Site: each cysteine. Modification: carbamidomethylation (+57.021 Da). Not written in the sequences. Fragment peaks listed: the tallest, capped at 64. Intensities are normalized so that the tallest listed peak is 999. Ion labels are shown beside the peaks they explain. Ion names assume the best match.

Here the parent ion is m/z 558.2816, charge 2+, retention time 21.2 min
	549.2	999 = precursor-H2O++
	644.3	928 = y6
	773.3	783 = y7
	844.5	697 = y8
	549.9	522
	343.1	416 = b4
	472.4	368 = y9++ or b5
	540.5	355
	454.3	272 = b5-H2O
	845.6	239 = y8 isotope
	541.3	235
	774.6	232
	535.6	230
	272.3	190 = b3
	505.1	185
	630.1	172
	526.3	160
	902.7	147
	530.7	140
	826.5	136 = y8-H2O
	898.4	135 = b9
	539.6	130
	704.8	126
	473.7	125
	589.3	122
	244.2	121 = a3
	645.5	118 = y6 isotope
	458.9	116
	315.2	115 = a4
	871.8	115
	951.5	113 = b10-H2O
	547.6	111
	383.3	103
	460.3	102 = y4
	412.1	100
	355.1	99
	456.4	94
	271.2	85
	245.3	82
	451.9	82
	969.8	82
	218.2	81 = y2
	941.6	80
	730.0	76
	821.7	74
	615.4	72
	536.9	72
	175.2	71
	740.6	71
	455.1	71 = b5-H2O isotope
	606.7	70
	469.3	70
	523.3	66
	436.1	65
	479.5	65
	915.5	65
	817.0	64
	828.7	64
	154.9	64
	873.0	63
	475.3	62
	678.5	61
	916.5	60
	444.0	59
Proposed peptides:
  DGVAESPELAK (99%)
Precursor error: -1.8 ppm; Cleavages seen: 5 of 10; Order not shown by the fragments: D1-V3, S6-P7, E8-L9, A10-K11

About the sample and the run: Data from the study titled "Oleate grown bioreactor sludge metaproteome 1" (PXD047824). Shotgun metaproteomics and 16S rRNA gene sequencing were used to identify pathways and key microorganisms in anaerobic conversion of long-chain fatty acids by bioreactor sludge communities. Communities degrading saturated (stearate) and unsaturated (oleate) fatty acids were compared; this dataset holds gel fractions of the oleate-grown sludge. Sample details: organism: bioreactor sludge microbial community; material: anaerobic bioreactor sludge; treatment: oleate (C18:1); medium: oleate; extract: SDS-PAGE gel fraction, trypsin digest; method: nanoLC-MS/MS, LTQ-Orbitrap. Peptides were produced with trypsin as the protease. MS/MS fragmentation: CID. Fragment tolerance: 0.5 m/z.